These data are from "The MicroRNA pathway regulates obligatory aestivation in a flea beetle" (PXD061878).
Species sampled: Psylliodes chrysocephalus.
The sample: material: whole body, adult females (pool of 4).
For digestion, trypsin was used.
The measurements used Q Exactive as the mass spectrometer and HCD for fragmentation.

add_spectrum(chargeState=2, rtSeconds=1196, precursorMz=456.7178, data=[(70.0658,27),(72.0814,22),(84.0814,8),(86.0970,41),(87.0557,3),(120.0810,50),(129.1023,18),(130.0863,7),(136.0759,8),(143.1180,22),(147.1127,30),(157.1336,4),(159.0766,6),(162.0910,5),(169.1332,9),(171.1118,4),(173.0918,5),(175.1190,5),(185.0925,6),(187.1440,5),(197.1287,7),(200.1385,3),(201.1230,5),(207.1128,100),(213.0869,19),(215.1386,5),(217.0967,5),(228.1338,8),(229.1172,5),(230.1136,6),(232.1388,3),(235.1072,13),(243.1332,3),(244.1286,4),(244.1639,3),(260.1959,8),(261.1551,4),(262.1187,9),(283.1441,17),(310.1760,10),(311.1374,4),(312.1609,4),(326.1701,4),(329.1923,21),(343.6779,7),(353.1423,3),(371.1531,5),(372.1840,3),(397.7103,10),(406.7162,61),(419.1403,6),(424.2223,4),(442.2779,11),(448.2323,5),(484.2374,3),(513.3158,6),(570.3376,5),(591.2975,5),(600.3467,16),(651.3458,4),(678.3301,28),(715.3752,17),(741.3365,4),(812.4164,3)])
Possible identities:
#1 SFSSDELK [95%]
Formula: C39H61N9O16; Calculated mass: 911.4236 Da; Mass error: -2.8 ppm; Intensity explained: 42%; Bond coverage: 4 of 7; From protein: Elongation factor 1-beta (PSYICH_LOCUS2090, A0A9P0CE77); Location: 61-68; Taxon: Psylliodes chrysocephalus; Residues the ladder does not order: S1-F2, S4-E6
Interpreted peaks: 147.11 = y1 +K | 260.20 = y2 +L | 591.30 = y5 +SDE | 678.33 = y6 +S | 235.11 = b2 +SF | 129.10 = y1-H2O | 130.09 = y1-NH3 | 217.10 = b2-H2O | 207.11 = a2 | 419.14 = SSDE internal | 84.08 = K-NH3 immonium | 86.10 = L/I immonium | 120.08 = F immonium
Probable co-eluting peptide: VPDSAIPGR (2+, m/z 456.25): 175.12 = y1 | 197.13 = b2 | 232.14 = y2 | 329.19 = y3 | 442.28 = y4 | 513.32 = y5 | 600.35 = y6 | 715.38 = y7